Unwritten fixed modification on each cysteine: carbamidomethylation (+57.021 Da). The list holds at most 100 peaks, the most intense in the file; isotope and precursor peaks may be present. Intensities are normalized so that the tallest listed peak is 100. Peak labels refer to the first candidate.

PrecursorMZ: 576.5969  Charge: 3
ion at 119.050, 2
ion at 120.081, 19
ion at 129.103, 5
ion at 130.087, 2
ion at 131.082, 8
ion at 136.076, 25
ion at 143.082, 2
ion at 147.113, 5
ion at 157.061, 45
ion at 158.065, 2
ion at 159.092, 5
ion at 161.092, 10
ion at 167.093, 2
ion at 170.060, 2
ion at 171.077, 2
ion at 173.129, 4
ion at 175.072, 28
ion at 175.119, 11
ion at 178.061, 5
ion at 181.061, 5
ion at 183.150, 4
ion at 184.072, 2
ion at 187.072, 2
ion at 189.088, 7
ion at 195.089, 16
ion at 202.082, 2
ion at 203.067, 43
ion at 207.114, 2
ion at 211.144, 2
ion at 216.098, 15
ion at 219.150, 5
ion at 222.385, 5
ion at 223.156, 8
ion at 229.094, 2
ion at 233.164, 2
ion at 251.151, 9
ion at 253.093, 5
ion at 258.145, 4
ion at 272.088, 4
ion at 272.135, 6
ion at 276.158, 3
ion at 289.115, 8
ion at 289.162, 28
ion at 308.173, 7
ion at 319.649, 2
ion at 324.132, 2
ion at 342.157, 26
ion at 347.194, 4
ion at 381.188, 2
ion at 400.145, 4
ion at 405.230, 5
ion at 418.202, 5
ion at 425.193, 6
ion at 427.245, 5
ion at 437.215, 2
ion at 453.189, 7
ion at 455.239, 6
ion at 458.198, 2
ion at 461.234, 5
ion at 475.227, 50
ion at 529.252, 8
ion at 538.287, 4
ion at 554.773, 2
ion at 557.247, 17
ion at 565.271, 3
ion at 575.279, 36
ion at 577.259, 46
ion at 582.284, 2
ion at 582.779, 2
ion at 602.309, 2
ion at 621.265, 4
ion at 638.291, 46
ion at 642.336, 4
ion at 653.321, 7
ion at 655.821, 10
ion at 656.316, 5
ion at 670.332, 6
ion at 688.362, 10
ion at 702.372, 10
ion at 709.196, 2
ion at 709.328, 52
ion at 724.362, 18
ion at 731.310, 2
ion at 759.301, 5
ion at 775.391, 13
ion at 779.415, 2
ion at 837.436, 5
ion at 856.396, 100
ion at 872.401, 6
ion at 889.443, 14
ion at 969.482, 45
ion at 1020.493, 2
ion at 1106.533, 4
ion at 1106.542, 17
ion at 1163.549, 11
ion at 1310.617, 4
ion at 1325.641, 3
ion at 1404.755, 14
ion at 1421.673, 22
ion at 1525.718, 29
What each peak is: F immonium 120.081, Y immonium 136.076, int. GH-CO 167.093, a2 175.072, y1 175.119, int. GE 187.072, int. GH 195.089, b2 203.067, int. SQ 216.098, int. HI-CO 223.156, int. HI 251.151, b3-H2O 272.088, y2-NH3 272.135, y2 289.162, int. GHI 308.173, y5++ 319.649, int. FGH 342.157, b4-H2O 400.145, y3 418.202, int. FGHI 455.239, y4-NH3 458.198, y4 475.227, y10++ 582.284, y5-NH3 621.265, y5 638.291, y11++ 655.821, y6 709.328, a7 731.310, b7 759.301, y7 856.396, y8 969.482, y9 1106.542, y10 1163.549, y11 1310.617, y12-NH3 1421.673, y13 1525.718
Proposed peptide: SDSQFGHIFAYGENR, probability 0.99
Modifications: none
Molecular formula: C76H106N22O25
Calculated monoisotopic mass: 1726.7699 Da
Precursor mass error: -0.6 ppm
Cleavages seen: 12 of 14
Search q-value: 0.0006
Measured neutral mass: 1726.769 Da
Specificity: one end was not made by the enzyme
Residues whose order the peaks leave open: S1-D2, S3-Q4

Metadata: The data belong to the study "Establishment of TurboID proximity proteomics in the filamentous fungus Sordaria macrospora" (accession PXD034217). The material is from Sordaria macrospora. Recorded for this sample: material: mycelium; medium: Sordaria Westergaard's medium with 50 nM biotin and 40 mg/L arginine; time: 4 days growth; treatment: biotin boost 10 µM, 30 min; extract: biotin affinity purification (Strep-Tactin). Protein digestion was performed with trypsin. Acquisition was done on Q Exactive HF. Multiply charged fragments may be listed at their singly charged m/z, since the data were charge-deconvoluted.